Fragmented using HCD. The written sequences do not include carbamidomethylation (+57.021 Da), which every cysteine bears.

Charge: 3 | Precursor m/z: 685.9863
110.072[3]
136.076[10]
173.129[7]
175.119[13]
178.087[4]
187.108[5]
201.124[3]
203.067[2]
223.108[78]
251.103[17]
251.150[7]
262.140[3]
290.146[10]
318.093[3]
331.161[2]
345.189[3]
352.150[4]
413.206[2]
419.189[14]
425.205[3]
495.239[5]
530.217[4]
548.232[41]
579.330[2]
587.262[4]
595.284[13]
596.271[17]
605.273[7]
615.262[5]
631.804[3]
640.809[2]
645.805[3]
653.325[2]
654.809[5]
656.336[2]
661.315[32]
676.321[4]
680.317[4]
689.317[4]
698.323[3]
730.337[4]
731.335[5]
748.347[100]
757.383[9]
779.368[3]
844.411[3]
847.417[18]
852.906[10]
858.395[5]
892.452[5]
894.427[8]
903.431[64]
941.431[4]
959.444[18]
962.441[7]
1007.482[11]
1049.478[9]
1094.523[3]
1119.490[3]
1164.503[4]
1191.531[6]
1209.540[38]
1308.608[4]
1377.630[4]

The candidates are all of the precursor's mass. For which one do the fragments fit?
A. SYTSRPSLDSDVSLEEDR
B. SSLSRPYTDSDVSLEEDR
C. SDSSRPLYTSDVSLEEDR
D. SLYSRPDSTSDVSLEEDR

Pick A, SYTSRPSLDSDVSLEEDR. Matches (b and y ions) = 25 for A, 20 for B, 19 for C and 19 for D.

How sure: 0.99
Ions assigned:
- 748.35: y6
- 223.11: a2
- 903.43: y16^2+
- 548.23: y4
- 1209.54: b11
- 661.32: y5
- 847.42: y7
- 596.27: b11-H2O^2+
- 251.10: b2
- 419.19: y3
- 595.28: b5
- 175.12: y1
- 1007.48: b9
- 852.91: y15^2+
- 136.08: immonium Y
- 290.15: y2
- 1049.48: y9
- 894.43: y16-H2O^2+
- 962.44: y8
- 605.27: b11^2+
- 173.13: SL-CO internal
- 1191.53: b11-H2O
- 892.45: b8
- 615.26: PSLDSD internal
- 495.24: b9-H2O^2+
- 731.34: y13^2+
- 187.11: VS internal
- 654.81: b12^2+
- 1308.61: b12
- 1164.50: y10
- 689.32: b13-H2O^2+
- 530.22: y4-H2O
- 730.34: y6-H2O
- 1377.63: b13-H2O
- 680.32: parent-NH3^3+
- 352.15: b3
- 201.12: SL internal
- 645.81: b12-H2O^2+
- 345.19: TSR internal
- 698.32: b13^2+
- 779.37: b7
- 318.09: DSD internal
- 413.21: PSLD internal
- 331.16: y5^2+
- 203.07: DS internal